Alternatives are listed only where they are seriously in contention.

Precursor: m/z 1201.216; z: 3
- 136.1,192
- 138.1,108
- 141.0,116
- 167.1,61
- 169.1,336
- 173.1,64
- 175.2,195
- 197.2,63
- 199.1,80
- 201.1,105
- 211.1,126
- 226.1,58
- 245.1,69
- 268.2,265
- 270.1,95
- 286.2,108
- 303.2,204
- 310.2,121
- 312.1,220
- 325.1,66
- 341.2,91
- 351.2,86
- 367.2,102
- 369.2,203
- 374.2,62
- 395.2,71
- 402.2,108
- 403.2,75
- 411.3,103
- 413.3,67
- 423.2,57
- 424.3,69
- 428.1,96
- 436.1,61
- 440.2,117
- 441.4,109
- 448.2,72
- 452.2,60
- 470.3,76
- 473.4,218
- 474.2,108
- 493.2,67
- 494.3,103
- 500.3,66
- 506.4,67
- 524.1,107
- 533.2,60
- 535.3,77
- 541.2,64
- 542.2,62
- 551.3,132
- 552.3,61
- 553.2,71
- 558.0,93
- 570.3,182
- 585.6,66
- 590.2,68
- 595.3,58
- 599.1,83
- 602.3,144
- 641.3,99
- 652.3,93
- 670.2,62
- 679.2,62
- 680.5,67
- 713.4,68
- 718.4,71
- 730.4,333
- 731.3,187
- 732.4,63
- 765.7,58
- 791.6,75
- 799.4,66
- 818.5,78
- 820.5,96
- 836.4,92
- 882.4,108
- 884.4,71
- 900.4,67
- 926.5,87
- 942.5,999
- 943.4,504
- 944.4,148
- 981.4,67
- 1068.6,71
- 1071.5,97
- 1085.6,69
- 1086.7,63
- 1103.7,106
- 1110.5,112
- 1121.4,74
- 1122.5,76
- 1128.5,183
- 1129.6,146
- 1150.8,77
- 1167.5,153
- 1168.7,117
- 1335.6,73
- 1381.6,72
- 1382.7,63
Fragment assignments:
175.2,y1
303.2,y2
402.2,y3
473.4,y4
602.3,y5
730.4,y6
423.2,y7^2
942.5,y8
1071.5,y9
1128.5,y10
452.2,b5
551.3,b6
652.3,b7
799.4,b8
900.4,b9
1068.6,b11
1167.5,b12
1335.6,b14
286.2,y2-NH3
713.4,y6-NH3
1110.5,y10-H2O
533.2,b6-H2O
882.4,b9-H2O
424.3,a5
552.3,b6 isotope
731.3,y6 isotope
943.4,y8 isotope
1129.6,y10 isotope
Peptide call: GPSPLVTM(ox)TPAVPAVT(ph)PVDEESSDGEPDQEAVQR
ID confidence: low
Other possibilities: GPSPLVTM(ox)TPAVPAVTPVDEES(ph)SDGEPDQEAVQR (very low); GPSPLVTM(ox)TPAVPAVTPVDEESS(ph)DGEPDQEAVQR (very low)
From protein: Serine/threonine-protein kinase SIK3 (Sik3, Q6P4S6); Residues: 570-603; Organism: Mus musculus; Neutral mass: 3600.626 Da

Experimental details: The sample originates from Mus musculus. Instrument of acquisition: Orbitrap Fusion Lumos. Low-resolution MS/MS; allow 0.5 m/z on fragment masses.